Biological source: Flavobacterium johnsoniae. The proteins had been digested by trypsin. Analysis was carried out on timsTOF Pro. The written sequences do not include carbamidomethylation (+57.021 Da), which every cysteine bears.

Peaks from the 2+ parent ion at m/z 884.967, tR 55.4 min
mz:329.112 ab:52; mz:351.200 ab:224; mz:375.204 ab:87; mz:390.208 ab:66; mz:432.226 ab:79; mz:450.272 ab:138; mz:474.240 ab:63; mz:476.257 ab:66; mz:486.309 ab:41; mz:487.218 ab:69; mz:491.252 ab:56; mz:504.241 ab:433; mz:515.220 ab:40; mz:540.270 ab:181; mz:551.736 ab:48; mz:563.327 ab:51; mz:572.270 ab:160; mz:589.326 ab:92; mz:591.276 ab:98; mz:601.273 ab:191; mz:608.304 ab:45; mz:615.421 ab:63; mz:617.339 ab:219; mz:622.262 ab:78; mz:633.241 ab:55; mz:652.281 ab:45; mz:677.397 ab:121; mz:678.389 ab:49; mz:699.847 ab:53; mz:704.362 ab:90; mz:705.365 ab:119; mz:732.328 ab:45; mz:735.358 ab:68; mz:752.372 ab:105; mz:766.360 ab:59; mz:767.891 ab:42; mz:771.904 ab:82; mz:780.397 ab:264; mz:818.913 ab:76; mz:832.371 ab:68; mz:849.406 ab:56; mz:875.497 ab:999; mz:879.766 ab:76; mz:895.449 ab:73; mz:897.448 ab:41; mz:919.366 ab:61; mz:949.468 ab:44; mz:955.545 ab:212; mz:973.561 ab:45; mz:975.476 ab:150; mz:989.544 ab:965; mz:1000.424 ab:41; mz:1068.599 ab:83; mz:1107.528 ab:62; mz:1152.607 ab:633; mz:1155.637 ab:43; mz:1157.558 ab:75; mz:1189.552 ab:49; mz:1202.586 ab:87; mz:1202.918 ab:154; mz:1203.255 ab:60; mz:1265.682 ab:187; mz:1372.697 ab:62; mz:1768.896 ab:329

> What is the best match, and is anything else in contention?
{"LNFELYNPTNLVFGK": "secure, 99%"}

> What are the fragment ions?
y3 = 351.200; b3 = 375.204; y4 = 450.272; b4-NH3 = 487.218; b4 = 504.241; b5 = 617.339; y6 = 677.397; b6 = 780.397; y8 = 875.497; y9 = 989.544; y10 = 1152.607; b10-NH3 = 1189.552; y11 = 1265.682

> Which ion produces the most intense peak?
The ion y8 accounts for m/z 875.497: the last 8 residues (PTNLVFGK), charge 1+.

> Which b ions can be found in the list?
b3, b4, b5 and b6.